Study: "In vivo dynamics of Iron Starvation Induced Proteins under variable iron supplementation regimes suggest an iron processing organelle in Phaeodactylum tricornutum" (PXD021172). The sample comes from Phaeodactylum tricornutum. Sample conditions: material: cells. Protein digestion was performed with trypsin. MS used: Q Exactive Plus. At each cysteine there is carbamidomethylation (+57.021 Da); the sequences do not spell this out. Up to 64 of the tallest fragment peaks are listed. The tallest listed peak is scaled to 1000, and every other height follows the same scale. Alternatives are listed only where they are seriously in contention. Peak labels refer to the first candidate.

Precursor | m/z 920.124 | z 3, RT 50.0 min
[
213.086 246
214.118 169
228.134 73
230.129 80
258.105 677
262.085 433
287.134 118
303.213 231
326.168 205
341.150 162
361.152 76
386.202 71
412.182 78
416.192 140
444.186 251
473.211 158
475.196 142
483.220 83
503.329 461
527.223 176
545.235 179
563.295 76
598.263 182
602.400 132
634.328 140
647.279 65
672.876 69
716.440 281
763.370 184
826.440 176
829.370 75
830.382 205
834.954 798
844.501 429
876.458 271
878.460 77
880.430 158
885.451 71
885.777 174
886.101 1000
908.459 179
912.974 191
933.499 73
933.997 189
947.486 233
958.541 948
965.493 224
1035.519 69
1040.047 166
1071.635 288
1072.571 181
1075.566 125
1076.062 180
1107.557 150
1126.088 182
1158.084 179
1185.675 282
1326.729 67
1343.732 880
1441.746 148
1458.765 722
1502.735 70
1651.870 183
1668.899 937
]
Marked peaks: y2 +KR 303.213 | y4 +SI 503.329 | y5 +V 602.400 | y6 +N 716.440 | y8 +GA 844.501 | y9 +N 958.541 | y10 +I 1071.635 | y11 +N 1185.675 | y13 +GT 1343.732 | y14 +D 1458.765 | y16 +PI 1668.899 | y16^2 834.954 | y17^2 +M(+15.99) 908.459 | y18^2 +N 965.493 | y21^2 +ANV 1107.557 | y22^2 +T 1158.084 | b3 +DAA 258.105 | b4 +W 444.186 | b5 +T 545.235 | b8 +ANV 829.370 | y13-NH3 1326.729 | y14-NH3 1441.746 | y16-NH3 1651.870 | y16-NH3^2 826.440 | y18-CH4SO^2 933.499 | y21-CH4SO^2 1075.566 | y22-CH4SO^2 1126.088 | b5-H2O 527.223 | b6-H2O 598.263 | a4 416.192 | internal-NV 214.118 | internal-NI 228.134 | internal-NM(+15.99) 262.085 | internal-TAN 287.134 | internal-PID 326.168 | internal-VNM(+15.99) 361.152 | internal-TANV 386.202 | internal-WTAN 473.211 | internal-NVNM(+15.99) 475.196 | y21-CH4SO^2 13C 1076.062
First choice: DAAWTANVNM(+15.99)PIDGTNINGANVSIKR
Conf.: 99%
Mods: oxidation on M10
Calculated mass: 2757.3504 Da
Matched intensity: 73%
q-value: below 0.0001
Order not fixed by the main ion series: D1-A3, A6-V8, P11-I12, G14-T15, G19-A20, S23-I24, K25-R26